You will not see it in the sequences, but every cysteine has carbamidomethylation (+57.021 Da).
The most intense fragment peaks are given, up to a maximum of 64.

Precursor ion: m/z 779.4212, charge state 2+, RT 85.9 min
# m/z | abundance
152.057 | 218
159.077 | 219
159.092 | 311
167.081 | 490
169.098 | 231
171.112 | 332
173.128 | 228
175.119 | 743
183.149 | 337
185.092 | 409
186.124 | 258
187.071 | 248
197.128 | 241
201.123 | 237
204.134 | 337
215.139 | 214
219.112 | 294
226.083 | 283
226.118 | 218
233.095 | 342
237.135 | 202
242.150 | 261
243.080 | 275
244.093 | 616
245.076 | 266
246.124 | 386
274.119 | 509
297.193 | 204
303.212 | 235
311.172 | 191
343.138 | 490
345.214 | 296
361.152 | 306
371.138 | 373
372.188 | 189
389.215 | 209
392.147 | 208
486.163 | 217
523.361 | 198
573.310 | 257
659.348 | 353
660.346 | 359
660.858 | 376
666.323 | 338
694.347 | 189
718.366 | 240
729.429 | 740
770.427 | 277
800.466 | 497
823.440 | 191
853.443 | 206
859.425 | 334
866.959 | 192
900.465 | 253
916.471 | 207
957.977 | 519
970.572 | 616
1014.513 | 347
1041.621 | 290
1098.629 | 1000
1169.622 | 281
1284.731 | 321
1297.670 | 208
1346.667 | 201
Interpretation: SWSVGAGLAPLSEKR [confident, 99%]
Chemical formula: C69H112N20O21; Cleavages seen: 9 of 14; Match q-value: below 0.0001; From protein: Amidase family protein (SPO2583, Q5LQB0); Location: 314-328; Neutral mass: 1556.828 Da
Fragment annotation: y1 = 175.119 | y2 = 303.212 | y6 = 729.429 | y7 = 800.466 | y9 = 970.572 | y10 = 1041.621 | y11 = 1098.629 | y13 = 1284.731 | b2 = 274.119 | b3 = 361.152 | b3-H2O = 343.138 | a2 = 246.124 | precursor-H2O^2 = 770.427 | AGL internal = 242.150 | imm W = 159.092

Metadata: Species in the dataset: Alteromonas macleodii and Ruegeria pomeroyi DSS-3. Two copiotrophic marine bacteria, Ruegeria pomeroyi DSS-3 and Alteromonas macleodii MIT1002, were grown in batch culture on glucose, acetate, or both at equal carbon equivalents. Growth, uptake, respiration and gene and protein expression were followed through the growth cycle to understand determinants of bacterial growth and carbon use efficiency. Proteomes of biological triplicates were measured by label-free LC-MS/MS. Conditions of this sample: strain: DSS-3; material: cells; medium: glucose + acetate. Digested with trypsin. Instrument | Orbitrap Fusion.